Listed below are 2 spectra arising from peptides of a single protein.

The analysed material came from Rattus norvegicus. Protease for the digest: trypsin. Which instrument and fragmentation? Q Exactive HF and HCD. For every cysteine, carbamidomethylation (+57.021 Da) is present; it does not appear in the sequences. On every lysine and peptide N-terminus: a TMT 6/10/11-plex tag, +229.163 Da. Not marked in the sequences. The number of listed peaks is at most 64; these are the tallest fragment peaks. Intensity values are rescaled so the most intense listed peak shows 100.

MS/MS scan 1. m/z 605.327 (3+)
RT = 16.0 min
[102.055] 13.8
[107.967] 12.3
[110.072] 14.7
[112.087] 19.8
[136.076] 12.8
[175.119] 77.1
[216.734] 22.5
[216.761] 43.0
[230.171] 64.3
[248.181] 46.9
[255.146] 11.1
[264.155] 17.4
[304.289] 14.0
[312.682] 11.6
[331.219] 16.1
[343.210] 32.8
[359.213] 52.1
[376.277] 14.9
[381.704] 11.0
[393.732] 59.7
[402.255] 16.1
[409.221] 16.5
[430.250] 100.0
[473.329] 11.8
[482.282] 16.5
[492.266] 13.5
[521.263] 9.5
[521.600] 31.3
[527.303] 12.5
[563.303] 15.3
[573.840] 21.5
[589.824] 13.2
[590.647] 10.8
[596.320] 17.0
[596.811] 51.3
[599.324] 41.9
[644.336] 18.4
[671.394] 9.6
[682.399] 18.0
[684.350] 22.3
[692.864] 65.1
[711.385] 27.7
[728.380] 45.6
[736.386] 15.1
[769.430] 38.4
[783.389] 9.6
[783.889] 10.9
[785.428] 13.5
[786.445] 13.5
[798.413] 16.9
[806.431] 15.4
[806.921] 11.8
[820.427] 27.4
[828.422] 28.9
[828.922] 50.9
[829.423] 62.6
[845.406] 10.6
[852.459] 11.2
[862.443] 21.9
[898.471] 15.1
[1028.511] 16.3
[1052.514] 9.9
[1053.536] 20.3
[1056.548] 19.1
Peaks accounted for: 102.055 [Imm-E], 112.087 [Imm-R-NH3], 175.119 [y1], 230.171 [tag ion], 331.219 [a1], 343.210 [y3], 359.213 [b1], 393.732 [y7²⁺], 402.255 [a2], 430.250 [b2], 482.282 [y4-NH3], 527.303 [b3], 599.324 [prec-H2O³⁺], 644.336 [y12²⁺], 682.399 [y6-NH3], 684.350 [y13-NH3²⁺], 692.864 [y13²⁺], 711.385 [b5], 728.380 [y14²⁺], 736.386 [b12²⁺], 769.430 [y7-NH3], 798.413 [b6], 820.427 [b14²⁺], 898.471 [y8-NH3], 1028.511 [b8]
Putative peptide: EAPPSSTESSIRPAR
Assignment confidence: 0.99
Next best: none

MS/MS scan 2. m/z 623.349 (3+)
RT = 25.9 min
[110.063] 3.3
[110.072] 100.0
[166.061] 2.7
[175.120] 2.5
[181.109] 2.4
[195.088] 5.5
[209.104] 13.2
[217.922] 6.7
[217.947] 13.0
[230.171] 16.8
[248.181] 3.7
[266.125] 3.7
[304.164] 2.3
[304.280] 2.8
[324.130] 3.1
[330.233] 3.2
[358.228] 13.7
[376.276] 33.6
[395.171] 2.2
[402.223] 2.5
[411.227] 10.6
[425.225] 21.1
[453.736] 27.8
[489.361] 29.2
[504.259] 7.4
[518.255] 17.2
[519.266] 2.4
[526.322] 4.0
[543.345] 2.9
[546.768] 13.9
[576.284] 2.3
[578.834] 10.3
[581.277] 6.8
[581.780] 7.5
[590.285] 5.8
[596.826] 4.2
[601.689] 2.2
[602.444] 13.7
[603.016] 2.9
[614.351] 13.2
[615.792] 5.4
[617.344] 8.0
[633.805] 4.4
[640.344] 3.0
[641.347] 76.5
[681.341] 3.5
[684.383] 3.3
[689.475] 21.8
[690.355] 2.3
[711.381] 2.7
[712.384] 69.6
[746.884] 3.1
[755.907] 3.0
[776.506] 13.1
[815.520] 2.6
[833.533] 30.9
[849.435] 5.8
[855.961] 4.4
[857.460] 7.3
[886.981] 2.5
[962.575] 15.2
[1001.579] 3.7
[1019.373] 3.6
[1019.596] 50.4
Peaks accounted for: 110.072 [Imm-H], 181.109 [int AH-CO], 195.088 [int HG], 209.104 [int AH], 230.171 [tag ion], 266.125 [int AHG], 324.130 [int DAH], 330.233 [a2], 358.228 [b2], 376.276 [y1], 395.171 [int ADAH], 425.225 [b7²⁺], 453.736 [b8²⁺], 489.361 [y2], 518.255 [b9²⁺], 526.322 [b4], 546.768 [b10²⁺], 578.834 [y9²⁺], 581.277 [b11-H2O²⁺], 581.780 [b11-H2O²⁺ iso1], 590.285 [b11²⁺], 602.444 [y3], 614.351 [y10²⁺], 617.344 [prec-H2O³⁺], 633.805 [b12²⁺], 641.347 [b5], 681.341 [b13-H2O²⁺], 689.475 [y4], 712.384 [b6], 746.884 [b14²⁺], 755.907 [y13²⁺], 776.506 [y5], 815.520 [y6-H2O], 833.533 [y6], 849.435 [b7], 962.575 [y7], 1001.579 [y8-H2O], 1019.596 [y8]
Putative peptide: GAPADAHGEGSSLLK
Assignment confidence: 0.99
Next best: none

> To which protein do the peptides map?
Oxidation resistance protein 1 (Oxr1, Q4V8B0).

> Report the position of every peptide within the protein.
EAPPSSTESSIRPAR (177-191), GAPADAHGEGSSLLK (526-540).

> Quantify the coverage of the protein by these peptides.
30 out of 839 residues (4%).